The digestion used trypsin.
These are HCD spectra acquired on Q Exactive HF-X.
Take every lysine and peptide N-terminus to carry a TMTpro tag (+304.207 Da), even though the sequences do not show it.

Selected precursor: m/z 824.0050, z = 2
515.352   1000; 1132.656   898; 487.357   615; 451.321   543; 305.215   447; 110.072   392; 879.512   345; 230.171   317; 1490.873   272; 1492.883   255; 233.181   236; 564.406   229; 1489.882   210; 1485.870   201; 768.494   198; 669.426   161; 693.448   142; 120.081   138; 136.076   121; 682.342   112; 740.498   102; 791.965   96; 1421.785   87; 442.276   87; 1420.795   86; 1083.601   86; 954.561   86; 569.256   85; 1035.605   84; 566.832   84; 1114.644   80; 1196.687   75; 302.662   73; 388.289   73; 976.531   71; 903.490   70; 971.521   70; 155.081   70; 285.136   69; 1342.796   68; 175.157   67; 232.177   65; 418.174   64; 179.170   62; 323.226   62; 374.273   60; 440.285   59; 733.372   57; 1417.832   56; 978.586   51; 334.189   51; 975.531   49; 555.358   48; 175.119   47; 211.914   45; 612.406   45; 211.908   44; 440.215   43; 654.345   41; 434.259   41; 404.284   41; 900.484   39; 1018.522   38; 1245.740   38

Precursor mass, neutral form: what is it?
In daltons, 1645.995, from (m/z − 1.00728) × 2.

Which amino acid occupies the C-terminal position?
K, lysine.

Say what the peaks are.
y1 +K	451.321
y2 +L	564.406
y3 +E	693.448
y5 +GE	879.512
y6 +V	978.586
y7 +G	1035.605
y8 +P	1132.656
y8^2	566.832
y9 +L	1245.740
b2 +PL	515.352
b3 +P	612.406
b4 +G	669.426
b5 +V	768.494
b7 +GE	954.561
b8 +E	1083.601
b9 +L	1196.687
y8-18	1114.644
a1	374.273
a2	487.357
a5	740.498
internal PG	155.081
internal PGVGE	440.215
internal PGVGEE	569.256
intact tag	305.215

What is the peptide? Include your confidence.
{"PLPGVGEELK": 0.99}

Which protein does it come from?
S-adenosylhomocysteine hydrolase-like protein 1 (Ahcyl1, Q80SW1), residues 8 to 17.

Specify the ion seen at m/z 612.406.
For m/z 612.406, the assignment is b3: the first 3 residues (PLP), charge 1+.

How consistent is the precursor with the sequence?
The computed m/z is 824.0023; the error is therefore +3.3 ppm.

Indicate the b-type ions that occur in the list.
b2, b3, b4, b5, b7, b8 and b9.